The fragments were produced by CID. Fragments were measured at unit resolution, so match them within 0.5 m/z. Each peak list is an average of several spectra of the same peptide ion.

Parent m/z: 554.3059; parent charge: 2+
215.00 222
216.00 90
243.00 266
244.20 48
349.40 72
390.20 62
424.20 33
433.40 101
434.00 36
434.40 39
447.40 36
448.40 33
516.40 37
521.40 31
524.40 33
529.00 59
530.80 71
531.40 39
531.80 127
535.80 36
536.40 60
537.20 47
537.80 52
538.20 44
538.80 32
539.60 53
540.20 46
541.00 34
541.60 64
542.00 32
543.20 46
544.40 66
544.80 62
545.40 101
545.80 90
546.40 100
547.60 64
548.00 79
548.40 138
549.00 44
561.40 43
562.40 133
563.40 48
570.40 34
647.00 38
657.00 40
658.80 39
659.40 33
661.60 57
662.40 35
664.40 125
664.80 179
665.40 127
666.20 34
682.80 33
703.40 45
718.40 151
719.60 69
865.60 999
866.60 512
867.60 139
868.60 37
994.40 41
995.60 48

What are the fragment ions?
mz,ion
215.00,a2
243.00,b2
349.40,y3
390.20,b3
433.40,y8^2+
447.40,b4
544.40,y5-18
562.40,y5
563.40,y5 13C
661.60,y6
718.40,y7
719.60,y7 13C
865.60,y8
866.60,y8 13C

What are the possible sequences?
1. IEFGVNVTTK (99%)